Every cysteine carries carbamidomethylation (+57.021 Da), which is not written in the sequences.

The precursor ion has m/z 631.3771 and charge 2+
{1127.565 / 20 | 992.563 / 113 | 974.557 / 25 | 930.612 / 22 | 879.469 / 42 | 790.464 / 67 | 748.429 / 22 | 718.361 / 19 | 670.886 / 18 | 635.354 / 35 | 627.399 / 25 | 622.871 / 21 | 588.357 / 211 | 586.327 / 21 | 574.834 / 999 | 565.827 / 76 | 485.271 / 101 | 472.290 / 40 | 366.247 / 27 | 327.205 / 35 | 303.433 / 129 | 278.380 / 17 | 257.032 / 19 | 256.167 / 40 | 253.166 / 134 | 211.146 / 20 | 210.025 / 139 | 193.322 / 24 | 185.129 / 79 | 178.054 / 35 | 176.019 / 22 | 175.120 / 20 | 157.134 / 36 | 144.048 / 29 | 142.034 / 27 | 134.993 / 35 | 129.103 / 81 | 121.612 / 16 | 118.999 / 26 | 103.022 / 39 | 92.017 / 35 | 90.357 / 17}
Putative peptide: IRIMLYPSRI, 99%
Formula: C58H100N16O13S
Monoisotopic mass: 1260.7376 Da
Explained intensity: 55%
Neutral mass: 1260.740 Da
Order not shown by the fragments: P7-S8
Annotated peaks: b_2-NH3 (253.166) | b_3-NH3 (366.247) | y_4 (472.290) | b_9^2 (565.827) | y_9^2 (574.834) | p-NH3^2 (622.871) | b_5 (627.399) | y_5 (635.354) | y_6 (748.429) | b_6 (790.464) | y_7 (879.469) | b_8 (974.557) | y_8 (992.563)

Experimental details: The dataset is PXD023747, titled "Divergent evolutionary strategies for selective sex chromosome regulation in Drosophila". Organism(s): Drosophila virilis. Experimental condition: treatment: FLAG pull-down of MSL2vir-FLAG; extract: anti-FLAG affinity purification, on-bead tryptic digest. Peptides were generated by digestion with trypsin. Instrument used: Q Exactive HF. Fragmentation used: HCD.